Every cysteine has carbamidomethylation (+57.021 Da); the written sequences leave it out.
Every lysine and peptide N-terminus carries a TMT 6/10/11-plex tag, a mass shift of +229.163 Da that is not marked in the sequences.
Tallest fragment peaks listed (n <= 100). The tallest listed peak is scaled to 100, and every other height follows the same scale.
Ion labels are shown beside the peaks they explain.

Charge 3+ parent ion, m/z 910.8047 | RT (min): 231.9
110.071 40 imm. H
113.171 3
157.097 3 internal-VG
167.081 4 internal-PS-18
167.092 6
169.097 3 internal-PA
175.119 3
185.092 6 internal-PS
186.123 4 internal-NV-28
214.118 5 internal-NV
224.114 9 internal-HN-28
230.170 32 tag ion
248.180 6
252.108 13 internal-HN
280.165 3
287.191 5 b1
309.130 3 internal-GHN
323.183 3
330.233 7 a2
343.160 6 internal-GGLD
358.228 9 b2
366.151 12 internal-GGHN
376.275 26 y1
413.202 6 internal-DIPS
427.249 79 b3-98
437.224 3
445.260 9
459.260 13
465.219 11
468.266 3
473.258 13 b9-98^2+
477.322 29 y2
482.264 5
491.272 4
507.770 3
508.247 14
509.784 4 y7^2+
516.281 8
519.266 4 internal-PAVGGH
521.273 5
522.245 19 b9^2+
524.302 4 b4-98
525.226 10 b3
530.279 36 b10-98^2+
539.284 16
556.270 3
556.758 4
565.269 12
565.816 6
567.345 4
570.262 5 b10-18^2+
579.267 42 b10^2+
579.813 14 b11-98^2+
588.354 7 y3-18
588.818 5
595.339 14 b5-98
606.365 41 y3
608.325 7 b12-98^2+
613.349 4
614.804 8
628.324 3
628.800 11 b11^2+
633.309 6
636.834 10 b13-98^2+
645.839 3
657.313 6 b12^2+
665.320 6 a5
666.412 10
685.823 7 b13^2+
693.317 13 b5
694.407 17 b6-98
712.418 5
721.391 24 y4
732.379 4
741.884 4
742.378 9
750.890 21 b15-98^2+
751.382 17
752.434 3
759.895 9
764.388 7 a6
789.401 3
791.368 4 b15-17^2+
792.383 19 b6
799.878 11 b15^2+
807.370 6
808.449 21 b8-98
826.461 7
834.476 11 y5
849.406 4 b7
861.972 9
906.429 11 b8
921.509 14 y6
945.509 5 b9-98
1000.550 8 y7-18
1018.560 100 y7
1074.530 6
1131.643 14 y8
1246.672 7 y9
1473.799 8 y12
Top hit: GAS[Phospho]PAVGGHNVGGLDIPSLDETK picked at isotope +1
Posterior probability: 99%
Calculated mass: 2728.3839 Da

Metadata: This one is from Chlamydomonas reinhardtii. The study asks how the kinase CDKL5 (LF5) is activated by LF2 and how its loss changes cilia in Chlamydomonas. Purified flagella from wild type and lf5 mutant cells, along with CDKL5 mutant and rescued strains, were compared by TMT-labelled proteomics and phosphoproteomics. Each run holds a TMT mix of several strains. Sample conditions: method: TMT 6-plex, Q Exactive Plus. Proteins were subjected to digestion with trypsin. The technique used to fragment the peptides was HCD.